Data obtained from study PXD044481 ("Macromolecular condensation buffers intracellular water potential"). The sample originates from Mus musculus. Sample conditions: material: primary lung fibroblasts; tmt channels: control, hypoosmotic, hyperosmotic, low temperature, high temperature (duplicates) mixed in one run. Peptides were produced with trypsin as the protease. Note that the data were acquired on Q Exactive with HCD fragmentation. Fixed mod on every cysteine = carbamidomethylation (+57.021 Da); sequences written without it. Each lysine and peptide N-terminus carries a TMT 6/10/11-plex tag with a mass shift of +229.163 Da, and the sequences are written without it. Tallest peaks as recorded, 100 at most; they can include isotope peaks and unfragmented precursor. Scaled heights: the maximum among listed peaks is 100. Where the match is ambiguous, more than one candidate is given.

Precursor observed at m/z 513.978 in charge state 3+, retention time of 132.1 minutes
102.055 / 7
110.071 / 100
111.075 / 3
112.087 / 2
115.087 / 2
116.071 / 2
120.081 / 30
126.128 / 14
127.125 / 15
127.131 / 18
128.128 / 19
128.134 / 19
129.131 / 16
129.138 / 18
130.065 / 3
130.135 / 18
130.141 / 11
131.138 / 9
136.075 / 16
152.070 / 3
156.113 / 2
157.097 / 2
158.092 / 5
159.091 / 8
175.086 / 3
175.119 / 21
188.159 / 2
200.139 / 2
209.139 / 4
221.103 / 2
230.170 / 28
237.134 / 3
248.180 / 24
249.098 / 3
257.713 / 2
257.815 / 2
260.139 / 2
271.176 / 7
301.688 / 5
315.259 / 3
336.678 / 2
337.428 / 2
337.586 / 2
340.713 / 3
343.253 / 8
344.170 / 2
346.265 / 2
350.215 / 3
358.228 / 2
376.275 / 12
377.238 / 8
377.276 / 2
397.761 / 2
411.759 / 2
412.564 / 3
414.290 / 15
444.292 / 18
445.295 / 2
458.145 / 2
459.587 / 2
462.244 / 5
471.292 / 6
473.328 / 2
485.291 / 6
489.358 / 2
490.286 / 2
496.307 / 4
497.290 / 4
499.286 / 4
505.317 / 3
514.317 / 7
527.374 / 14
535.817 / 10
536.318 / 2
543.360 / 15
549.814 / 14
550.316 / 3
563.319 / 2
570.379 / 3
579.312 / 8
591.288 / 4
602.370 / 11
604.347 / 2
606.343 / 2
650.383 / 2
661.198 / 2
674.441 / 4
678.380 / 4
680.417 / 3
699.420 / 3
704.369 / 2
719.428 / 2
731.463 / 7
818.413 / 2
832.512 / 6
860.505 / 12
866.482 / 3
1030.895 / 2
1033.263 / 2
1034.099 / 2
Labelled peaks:
mz,ion
175.119,y1 +R
444.292,y4 +GVL
543.360,y5 +V
680.417,y6 +H
340.713,y6^2+
866.482,y8 +GE
343.253,b1 +L
414.290,b2 +A
527.374,b3 +L
674.441,b4 +F
731.463,b5 +G
860.505,b6 +E
499.286,b7^2+ +H
158.092,y1-NH3
271.176,y2-NH3
490.286,b7-H2O^2+
315.259,a1
832.512,a6
157.097,internal-VG
209.139,internal-HV-CO
237.134,internal-HV
102.055,imm(E)
110.071,imm(H)
112.087,imm(R-NH3)
120.081,imm(F)
230.170,whole tag
126.128,tag reporter
127.125,tag reporter
127.131,tag reporter
128.128,tag reporter
128.134,tag reporter
129.131,tag reporter
129.138,tag reporter
130.135,tag reporter
130.141,tag reporter
131.138,tag reporter
111.075,imm(H) M+1
445.295,y4 M+1
ID: LALFGEHVGVLR (very high, 99%)
Modifications: only the fixed ones | Theoretical neutral mass: 1538.9136 Da | Bonds covered: 9 of 11 | Protein: RNA polymerase II-associated protein 1 (Rpap1, Q80TE0) | Position in protein: 1262-1273 | Stretches of unproven order: G9-L11